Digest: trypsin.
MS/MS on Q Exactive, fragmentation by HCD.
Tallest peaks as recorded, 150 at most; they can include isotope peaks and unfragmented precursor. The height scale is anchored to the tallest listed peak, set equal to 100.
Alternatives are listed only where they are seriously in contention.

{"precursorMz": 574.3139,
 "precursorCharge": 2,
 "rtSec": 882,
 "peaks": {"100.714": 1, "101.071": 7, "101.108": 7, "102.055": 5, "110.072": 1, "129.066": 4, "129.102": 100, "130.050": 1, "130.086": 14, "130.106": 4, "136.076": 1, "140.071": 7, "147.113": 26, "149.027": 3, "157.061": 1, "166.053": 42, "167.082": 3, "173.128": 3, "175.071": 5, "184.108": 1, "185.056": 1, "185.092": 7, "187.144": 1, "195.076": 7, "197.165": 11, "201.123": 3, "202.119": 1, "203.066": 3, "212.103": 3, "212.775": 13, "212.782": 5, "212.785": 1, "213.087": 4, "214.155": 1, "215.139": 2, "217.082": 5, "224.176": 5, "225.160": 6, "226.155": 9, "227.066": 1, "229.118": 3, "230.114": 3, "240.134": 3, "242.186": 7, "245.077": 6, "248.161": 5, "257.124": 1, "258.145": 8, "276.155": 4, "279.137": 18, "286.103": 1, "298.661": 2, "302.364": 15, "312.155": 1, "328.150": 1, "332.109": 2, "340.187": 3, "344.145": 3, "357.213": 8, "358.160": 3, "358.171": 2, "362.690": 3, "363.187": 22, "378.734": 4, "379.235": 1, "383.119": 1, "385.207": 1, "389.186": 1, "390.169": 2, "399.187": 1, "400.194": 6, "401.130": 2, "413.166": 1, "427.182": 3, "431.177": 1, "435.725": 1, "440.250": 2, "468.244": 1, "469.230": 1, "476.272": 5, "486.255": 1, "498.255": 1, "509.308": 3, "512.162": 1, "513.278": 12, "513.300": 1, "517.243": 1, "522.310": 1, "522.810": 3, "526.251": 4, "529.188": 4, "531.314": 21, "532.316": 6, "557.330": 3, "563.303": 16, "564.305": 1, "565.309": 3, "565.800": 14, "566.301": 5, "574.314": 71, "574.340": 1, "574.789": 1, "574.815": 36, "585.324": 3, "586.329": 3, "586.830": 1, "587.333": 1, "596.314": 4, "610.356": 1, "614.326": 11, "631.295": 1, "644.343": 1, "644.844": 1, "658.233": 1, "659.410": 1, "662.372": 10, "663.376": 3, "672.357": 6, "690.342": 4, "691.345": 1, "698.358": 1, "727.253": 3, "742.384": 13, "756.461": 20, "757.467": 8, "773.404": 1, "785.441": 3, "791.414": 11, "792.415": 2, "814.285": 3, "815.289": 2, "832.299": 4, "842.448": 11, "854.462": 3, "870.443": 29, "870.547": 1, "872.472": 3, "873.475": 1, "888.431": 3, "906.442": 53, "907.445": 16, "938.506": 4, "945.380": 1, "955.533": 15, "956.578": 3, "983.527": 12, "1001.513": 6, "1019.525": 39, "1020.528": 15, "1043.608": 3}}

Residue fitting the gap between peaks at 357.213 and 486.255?
Observed difference: 129.042. Matching residue: glutamate (E). Residue mass: 129.043.

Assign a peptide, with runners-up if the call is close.
  KLDEVSISEK: 99%

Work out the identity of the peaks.
y1-H2O at 129.102, parent++ at 574.314, y8 at 906.442, y9 at 1019.525, parent++ iso1 at 574.815, y1 at 147.113, y3 at 363.187, y8 iso1 at 907.445, y5 at 563.303, y9 iso1 at 1020.528, parent-NH3++ at 565.800, y1-NH3 at 130.086, y7 at 791.414, y6 at 662.372, b3 at 357.213, y2-H2O at 258.145, b2 at 242.186, a1 at 101.108, b9 at 1001.513, b2-NH3 at 225.160, b6 at 672.357, immonium E at 102.055, parent-NH3++ iso1 at 566.301, y4 at 476.272, b2-H2O at 224.176, y2 at 276.155, y1-H2O iso1 at 130.106, b8-H2O at 854.462, int LDE at 358.160, parent-H2O++ at 565.309, b5 at 585.324, b7 at 785.441, y8-H2O at 888.431, y6 iso1 at 663.376, int DEV at 344.145, b3-NH3 at 340.187, a5 at 557.330, b5 iso1 at 586.329, b8 at 872.472, y7 iso1 at 792.415, y5 iso1 at 564.305, b4 at 486.255, b4-NH3 at 469.230, y7-H2O at 773.404, int DEVS at 431.177, b8 iso1 at 873.475, b4-H2O at 468.244, b5 iso2 at 587.333

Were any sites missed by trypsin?
1, C-terminal to K1.

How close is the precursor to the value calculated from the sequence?
The error is 0.0 ppm, given a calculated m/z of 574.3139.